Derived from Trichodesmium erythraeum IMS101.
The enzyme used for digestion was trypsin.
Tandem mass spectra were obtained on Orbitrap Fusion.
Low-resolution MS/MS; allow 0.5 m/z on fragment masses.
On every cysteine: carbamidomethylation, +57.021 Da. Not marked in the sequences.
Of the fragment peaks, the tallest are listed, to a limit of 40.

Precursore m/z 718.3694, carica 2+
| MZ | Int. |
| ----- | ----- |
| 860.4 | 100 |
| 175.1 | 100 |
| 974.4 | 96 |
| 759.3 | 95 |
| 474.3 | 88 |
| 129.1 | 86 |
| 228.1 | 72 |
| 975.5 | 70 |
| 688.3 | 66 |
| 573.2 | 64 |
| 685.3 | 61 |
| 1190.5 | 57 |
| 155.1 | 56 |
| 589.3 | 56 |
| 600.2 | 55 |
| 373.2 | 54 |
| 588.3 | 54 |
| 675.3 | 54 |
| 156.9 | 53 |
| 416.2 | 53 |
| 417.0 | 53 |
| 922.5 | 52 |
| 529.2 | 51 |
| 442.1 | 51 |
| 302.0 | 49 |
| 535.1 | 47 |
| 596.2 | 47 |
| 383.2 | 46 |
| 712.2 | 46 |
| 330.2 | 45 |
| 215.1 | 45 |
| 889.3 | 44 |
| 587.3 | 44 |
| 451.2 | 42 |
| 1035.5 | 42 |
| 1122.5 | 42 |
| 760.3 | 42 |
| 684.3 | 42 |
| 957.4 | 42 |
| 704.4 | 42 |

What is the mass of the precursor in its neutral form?
Take the m/z, subtract 1.00728, multiply what remains by 2, and you get 1434.724 Da.

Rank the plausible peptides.
1. GVASFNTAVDLWR (99%)

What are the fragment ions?
a2+: 129.1
y1+: 175.1
b3+: 228.1
y3+: 474.3
y4+: 589.3
y5+: 688.3
y6+: 759.3
y6+ iso1: 760.3
y7+: 860.4
y8+: 974.4
y8+ iso1: 975.5

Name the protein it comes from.
ABC transporter related (Tery_3782, Q10Y45), residues 325 to 337.